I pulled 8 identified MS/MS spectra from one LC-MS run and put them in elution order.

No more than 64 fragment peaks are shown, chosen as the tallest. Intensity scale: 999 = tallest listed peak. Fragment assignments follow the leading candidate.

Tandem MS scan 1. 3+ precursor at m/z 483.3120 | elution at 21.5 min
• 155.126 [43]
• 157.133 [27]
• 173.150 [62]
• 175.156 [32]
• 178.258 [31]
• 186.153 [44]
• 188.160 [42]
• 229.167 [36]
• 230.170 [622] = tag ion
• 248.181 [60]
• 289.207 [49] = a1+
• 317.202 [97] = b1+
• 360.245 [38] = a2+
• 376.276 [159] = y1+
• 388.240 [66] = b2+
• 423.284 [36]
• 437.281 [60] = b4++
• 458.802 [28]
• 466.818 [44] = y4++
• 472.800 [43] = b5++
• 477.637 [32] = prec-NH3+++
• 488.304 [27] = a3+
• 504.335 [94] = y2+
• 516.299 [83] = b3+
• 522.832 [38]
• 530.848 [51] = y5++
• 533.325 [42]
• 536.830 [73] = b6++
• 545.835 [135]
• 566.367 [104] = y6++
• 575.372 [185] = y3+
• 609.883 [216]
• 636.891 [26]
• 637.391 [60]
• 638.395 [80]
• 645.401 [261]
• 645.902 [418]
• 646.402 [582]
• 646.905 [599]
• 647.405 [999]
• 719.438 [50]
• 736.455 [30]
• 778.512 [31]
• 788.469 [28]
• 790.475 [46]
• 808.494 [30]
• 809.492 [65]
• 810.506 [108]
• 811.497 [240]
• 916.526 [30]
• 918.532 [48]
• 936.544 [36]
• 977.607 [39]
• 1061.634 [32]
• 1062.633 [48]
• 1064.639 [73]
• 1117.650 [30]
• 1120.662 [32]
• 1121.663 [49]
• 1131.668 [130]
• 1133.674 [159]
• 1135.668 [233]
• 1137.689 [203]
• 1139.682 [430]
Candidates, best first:
1. [TMT6plex]-SAQK[TMT6plex]AQK[TMT6plex] (near certain, 99%)
Monoisotopic mass: 1446.9127 Da
Share of listed intensity explained: 23%
Precursor neutral mass: 1446.914 Da
Order taken from the database: none

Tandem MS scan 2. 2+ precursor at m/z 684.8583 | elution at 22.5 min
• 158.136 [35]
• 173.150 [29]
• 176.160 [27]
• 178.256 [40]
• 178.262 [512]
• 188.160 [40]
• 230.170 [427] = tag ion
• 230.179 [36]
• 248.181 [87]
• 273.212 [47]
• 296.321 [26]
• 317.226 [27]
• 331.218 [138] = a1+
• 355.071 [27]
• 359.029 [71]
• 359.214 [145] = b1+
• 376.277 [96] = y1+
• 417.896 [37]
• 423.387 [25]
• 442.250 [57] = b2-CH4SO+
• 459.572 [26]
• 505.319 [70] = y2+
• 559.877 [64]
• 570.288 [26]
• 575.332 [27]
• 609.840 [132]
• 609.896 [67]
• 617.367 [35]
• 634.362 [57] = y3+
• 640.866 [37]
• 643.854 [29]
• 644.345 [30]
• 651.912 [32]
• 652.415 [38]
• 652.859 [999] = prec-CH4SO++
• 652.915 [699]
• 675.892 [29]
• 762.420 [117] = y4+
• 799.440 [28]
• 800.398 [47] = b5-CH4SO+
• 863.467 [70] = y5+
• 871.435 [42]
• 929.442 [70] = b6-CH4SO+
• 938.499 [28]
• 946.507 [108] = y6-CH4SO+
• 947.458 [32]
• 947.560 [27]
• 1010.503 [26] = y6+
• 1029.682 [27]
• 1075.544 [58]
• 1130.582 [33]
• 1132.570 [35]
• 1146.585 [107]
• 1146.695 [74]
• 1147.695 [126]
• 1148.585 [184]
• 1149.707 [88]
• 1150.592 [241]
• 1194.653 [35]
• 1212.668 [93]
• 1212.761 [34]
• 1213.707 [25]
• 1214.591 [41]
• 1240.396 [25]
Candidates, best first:
1. [TMT6plex]-EM[Oxidation]TQEEK[TMT6plex] (very likely, 90%)
Monoisotopic mass: 1367.7008 Da
Share of listed intensity explained: 39%
Precursor neutral mass: 1367.702 Da
Order taken from the database: none

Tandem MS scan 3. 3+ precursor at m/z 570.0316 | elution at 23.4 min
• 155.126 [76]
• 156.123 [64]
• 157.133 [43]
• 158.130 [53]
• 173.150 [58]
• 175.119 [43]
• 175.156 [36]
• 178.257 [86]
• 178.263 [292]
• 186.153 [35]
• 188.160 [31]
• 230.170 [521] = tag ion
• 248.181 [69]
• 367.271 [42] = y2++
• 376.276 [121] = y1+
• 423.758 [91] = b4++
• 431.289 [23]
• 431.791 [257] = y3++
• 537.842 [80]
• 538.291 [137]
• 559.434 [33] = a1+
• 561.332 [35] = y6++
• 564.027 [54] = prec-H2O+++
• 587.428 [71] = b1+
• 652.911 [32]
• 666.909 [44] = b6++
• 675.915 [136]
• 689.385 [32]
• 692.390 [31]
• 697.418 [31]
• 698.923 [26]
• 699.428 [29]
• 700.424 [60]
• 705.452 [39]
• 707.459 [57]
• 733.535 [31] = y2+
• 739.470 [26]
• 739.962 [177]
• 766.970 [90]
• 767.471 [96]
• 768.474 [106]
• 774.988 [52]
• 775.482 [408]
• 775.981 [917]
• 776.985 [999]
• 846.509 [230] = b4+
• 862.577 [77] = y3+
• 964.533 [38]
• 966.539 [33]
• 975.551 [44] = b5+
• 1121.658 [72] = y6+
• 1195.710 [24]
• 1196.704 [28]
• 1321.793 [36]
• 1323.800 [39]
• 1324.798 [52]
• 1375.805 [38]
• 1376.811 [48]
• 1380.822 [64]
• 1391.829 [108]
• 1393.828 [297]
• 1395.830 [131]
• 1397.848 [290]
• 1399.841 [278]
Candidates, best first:
1. [TMT6plex]-K[TMT6plex]GSDEK[TMT6plex]K[TMT6plex] (very likely, 95%)
Monoisotopic mass: 1707.0702 Da
Share of listed intensity explained: 22%
Precursor neutral mass: 1707.073 Da
Order taken from the database: G2-D4

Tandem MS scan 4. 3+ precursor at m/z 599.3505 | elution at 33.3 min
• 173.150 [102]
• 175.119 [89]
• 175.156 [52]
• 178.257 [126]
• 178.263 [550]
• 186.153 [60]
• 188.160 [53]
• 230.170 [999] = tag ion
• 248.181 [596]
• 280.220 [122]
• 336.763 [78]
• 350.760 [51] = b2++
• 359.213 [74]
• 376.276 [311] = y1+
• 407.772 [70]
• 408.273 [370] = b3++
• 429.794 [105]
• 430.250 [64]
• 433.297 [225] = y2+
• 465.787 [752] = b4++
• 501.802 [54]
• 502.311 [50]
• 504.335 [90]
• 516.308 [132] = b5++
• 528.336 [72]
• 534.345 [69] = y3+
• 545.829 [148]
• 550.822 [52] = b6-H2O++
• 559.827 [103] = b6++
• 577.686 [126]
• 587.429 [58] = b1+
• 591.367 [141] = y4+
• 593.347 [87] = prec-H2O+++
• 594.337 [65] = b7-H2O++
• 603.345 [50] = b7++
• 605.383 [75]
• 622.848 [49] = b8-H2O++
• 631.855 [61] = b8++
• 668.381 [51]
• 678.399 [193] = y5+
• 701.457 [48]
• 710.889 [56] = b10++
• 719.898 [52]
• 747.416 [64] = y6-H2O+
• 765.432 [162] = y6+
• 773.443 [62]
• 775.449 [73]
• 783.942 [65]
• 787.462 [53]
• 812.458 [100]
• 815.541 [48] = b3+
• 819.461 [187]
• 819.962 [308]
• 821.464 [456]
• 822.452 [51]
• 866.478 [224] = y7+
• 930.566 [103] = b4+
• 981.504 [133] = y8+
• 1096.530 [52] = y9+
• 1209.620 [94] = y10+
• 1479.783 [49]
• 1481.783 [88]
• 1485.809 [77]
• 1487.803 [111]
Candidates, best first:
1. [TMT6plex]-K[TMT6plex]LDDTSSGTGK[TMT6plex] (near certain, 99%)
Monoisotopic mass: 1795.0296 Da
Share of listed intensity explained: 51%
Precursor neutral mass: 1795.030 Da
Order taken from the database: none

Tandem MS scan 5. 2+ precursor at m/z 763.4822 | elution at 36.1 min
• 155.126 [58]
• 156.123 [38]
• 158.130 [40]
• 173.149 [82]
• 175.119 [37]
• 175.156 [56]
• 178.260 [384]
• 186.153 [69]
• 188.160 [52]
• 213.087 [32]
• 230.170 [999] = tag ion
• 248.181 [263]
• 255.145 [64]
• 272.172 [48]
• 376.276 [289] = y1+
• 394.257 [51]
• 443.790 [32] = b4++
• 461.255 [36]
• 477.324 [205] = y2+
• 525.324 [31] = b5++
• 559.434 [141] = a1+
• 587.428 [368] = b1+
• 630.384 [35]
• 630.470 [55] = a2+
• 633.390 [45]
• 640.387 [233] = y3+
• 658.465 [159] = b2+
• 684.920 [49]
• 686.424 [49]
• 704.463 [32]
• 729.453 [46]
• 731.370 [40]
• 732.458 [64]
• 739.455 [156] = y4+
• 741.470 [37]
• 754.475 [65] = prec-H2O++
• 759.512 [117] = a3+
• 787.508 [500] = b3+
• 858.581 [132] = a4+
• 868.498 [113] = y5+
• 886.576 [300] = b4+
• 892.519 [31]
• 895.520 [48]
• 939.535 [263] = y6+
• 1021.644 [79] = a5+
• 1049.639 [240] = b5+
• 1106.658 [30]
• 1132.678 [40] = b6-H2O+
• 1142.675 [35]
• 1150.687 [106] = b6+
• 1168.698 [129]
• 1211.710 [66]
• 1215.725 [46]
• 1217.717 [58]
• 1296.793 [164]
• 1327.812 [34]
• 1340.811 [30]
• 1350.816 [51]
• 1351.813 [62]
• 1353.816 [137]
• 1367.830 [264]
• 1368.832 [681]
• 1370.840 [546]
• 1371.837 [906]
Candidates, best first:
1. [TMT6plex]-K[TMT6plex]AEVYTK[TMT6plex] (near certain, 99%)
Monoisotopic mass: 1524.9484 Da
Share of listed intensity explained: 48%
Precursor neutral mass: 1524.950 Da
Order taken from the database: none

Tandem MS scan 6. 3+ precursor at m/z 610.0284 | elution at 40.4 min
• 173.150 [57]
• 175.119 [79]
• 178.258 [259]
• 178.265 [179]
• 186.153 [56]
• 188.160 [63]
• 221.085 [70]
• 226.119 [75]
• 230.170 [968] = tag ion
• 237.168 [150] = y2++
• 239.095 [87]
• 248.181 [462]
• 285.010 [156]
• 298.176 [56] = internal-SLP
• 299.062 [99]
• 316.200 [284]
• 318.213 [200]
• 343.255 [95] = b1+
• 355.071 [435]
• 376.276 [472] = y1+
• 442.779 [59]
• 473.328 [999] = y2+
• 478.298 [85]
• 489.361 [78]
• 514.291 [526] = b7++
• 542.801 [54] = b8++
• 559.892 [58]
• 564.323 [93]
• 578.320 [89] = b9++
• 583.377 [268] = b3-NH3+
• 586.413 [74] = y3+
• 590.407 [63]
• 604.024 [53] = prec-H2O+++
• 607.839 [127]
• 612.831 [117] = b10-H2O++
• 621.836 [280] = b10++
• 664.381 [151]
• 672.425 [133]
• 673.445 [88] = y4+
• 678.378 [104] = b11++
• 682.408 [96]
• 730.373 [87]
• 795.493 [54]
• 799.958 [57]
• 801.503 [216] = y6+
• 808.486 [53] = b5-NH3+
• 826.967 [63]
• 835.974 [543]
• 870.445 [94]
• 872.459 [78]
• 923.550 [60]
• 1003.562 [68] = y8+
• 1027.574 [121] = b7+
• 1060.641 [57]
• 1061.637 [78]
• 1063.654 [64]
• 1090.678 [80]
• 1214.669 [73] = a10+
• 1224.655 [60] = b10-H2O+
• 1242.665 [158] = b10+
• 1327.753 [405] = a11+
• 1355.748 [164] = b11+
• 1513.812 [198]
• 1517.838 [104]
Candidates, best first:
1. [TMT6plex]-ITRPQSDGASLPK[TMT6plex] (near certain, 99%)
Monoisotopic mass: 1827.0620 Da
Share of listed intensity explained: 53%
Precursor neutral mass: 1827.063 Da
Order taken from the database: T2-Q5, S6-D7

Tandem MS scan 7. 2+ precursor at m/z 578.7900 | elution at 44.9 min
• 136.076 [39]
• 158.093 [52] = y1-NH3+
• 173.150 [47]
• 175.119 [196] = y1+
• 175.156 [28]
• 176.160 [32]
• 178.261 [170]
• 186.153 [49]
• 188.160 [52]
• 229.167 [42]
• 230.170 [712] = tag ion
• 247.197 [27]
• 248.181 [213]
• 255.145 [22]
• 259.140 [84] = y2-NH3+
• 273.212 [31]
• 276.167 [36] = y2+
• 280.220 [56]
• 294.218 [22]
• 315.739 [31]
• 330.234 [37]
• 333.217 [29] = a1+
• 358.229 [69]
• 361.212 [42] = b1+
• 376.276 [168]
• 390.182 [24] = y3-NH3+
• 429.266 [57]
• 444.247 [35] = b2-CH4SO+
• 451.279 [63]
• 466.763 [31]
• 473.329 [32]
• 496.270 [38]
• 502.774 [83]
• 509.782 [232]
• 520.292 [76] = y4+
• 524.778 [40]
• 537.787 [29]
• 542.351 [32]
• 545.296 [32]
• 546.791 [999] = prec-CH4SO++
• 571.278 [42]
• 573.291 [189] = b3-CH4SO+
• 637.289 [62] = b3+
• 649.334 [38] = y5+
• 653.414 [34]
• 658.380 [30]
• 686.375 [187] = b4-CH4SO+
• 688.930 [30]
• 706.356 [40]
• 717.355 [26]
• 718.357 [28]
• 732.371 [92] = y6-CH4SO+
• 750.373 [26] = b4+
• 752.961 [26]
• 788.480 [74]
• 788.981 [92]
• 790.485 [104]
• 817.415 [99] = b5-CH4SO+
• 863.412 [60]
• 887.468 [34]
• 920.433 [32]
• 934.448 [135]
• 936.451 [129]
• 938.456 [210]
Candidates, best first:
1. [TMT6plex]-MM[Oxidation]EIMTR (very likely, 85%)
2. anything else (long shot, 15%)
Monoisotopic mass: 1155.5653 Da
Share of listed intensity explained: 50%
Precursor neutral mass: 1155.565 Da
Order taken from the database: none

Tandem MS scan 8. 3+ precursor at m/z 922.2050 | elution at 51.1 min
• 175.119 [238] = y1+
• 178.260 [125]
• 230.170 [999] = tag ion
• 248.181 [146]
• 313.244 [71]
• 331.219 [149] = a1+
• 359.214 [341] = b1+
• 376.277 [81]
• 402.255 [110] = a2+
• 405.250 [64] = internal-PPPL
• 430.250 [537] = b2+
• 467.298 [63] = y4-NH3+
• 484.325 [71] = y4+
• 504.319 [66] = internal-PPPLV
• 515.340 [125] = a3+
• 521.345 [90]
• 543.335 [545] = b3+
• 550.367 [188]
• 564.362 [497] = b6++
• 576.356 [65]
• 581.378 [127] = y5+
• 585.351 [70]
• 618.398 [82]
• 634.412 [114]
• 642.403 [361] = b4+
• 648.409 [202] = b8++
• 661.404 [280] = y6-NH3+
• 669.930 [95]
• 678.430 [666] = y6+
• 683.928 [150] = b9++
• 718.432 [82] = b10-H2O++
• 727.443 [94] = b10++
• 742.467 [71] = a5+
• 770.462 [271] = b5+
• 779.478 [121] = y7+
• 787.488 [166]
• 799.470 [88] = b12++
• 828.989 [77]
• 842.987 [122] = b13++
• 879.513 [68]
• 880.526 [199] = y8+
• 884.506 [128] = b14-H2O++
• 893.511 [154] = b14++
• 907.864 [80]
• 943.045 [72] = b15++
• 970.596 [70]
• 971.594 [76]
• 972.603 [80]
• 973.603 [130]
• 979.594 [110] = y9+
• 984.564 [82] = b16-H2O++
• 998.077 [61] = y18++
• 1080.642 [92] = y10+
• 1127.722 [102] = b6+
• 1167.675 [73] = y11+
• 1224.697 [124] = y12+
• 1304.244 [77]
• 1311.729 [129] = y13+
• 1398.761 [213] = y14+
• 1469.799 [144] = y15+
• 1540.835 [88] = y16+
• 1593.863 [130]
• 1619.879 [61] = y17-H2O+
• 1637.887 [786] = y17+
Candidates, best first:
1. [TMT6plex]-EAIVQK[TMT6plex]PAASSGSTVTTPPPLVR (near certain, 99%)
Monoisotopic mass: 2763.5900 Da
Share of listed intensity explained: 81%
Precursor neutral mass: 2763.593 Da
Order taken from the database: P20-V22

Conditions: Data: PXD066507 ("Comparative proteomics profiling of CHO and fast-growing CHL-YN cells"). The biological source of the sample is Cricetulus griseus. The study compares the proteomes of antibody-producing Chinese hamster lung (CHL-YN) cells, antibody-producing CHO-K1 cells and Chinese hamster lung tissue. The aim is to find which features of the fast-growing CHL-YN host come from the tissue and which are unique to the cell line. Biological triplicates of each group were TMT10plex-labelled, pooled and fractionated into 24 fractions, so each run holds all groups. Protein cleavage by trypsin. Peptides were fragmented with HCD and the spectra were recorded on Orbitrap Fusion Lumos.